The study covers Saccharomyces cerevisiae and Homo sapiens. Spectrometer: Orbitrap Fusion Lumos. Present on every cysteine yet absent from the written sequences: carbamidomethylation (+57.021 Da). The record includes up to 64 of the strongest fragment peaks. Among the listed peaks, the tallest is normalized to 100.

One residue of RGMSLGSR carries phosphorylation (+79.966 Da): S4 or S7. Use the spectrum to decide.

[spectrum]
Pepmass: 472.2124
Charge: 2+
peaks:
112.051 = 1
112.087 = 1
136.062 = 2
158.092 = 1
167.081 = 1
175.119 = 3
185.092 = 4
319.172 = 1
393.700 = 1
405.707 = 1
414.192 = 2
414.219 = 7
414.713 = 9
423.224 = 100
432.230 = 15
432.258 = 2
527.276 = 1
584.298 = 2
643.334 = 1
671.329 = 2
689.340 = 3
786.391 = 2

Ion(s) y3 at 319.172 and y4 at 432.258: match for S4, no match for S7. Modified at S4: RGMS[Phospho]LGSR.

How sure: 99%
Explained peaks: 112.087: immonium R-17, 158.092: y1-17, 175.119: y1, 319.172: y3, 414.192: b4-98, 423.224: precursor-98^2+, 432.258: y4, 527.276: b5-98, 584.298: b6-98, 671.329: b7-98, 689.340: y7-98